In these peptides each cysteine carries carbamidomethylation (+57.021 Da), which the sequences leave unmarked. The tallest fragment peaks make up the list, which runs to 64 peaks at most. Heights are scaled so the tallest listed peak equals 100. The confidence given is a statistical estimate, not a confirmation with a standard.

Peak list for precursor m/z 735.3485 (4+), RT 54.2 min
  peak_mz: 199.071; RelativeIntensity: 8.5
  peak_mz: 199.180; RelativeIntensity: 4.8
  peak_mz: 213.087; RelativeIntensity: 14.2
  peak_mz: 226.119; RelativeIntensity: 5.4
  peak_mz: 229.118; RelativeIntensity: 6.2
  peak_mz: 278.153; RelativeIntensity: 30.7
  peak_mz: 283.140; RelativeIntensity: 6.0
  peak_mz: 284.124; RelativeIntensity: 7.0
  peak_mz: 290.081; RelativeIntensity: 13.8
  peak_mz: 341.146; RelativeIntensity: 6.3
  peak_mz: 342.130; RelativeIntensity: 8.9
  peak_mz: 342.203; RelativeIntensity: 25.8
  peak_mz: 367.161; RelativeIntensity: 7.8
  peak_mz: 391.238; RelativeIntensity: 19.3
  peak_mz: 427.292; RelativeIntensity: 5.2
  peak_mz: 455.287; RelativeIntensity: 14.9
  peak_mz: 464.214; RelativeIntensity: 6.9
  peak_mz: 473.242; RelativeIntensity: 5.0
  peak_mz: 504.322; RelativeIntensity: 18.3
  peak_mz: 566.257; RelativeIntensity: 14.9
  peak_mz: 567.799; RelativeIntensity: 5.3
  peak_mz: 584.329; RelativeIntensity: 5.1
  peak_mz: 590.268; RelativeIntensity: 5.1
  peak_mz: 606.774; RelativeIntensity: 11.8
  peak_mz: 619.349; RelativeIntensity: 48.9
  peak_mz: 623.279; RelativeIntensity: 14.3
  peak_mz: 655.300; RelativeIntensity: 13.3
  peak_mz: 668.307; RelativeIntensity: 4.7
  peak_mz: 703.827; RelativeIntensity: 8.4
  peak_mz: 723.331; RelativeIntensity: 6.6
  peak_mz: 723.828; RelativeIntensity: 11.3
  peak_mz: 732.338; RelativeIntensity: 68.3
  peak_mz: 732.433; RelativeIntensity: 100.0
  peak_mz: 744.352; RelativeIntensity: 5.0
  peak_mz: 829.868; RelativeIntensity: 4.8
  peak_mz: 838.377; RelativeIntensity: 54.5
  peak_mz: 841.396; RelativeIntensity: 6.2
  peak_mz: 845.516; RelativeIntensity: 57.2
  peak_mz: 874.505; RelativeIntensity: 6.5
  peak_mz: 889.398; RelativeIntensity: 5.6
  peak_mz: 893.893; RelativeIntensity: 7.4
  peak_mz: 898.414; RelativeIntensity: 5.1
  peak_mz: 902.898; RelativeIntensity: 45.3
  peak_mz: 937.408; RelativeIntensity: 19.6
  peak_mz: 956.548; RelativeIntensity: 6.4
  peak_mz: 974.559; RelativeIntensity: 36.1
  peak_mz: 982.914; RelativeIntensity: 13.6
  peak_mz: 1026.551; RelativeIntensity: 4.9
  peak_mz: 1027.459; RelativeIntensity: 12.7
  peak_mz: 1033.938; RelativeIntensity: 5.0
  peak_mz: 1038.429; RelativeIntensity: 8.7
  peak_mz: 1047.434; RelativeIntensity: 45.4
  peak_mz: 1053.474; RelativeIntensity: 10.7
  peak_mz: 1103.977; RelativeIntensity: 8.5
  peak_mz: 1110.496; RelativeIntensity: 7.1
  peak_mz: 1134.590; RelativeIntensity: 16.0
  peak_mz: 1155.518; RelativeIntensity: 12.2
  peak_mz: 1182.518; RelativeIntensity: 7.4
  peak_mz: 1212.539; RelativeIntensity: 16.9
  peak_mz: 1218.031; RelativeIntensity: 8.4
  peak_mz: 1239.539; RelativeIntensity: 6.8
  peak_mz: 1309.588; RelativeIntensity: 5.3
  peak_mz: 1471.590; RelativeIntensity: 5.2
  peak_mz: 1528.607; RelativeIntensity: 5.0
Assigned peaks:
278.153 y_2
391.238 y_3
504.322 y_4
619.349 y_5
732.433 y_6
845.516 y_7
974.559 y_8
1134.590 y_9
567.799 y_9²⁺
284.124 b_3
341.146 b_4
566.257 b_6
623.279 b_7
1027.459 b_11
1155.518 b_12
1212.539 b_13
606.774 b_13²⁺
1309.588 b_14
655.300 b_14²⁺
703.827 b_15²⁺
732.338 b_16²⁺
838.377 b_18²⁺
902.898 b_19²⁺
982.914 b_20²⁺
1047.434 b_21²⁺
1103.977 b_22²⁺
1218.031 b_24²⁺
956.548 y_8-H2O
723.331 b_16-H2O²⁺
723.828 b_16-NH3²⁺
829.868 b_18-NH3²⁺
893.893 b_19-H2O²⁺
1038.429 b_21-H2O²⁺
213.087 int. PD
226.119 int. PQ
229.118 int. LD
283.140 int. GPQ
290.081 int. EC
342.130 int. PDE
342.203 int. ILD
367.161 int. PGPD
455.287 int. ILDI
464.214 int. PPGPD
473.242 int. DIIM
590.268 int. PP(+15.99)GHQG
Candidates:
1. GPEGPQGPP(+15.99)GHQGPPGPDECEILDIIMK (confidence 65%)
Neutral mass: 2937.365 Da

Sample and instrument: Source species: Homo sapiens. The peptides come from proteins digested with trypsin. These are HCD spectra acquired on Orbitrap Fusion Lumos.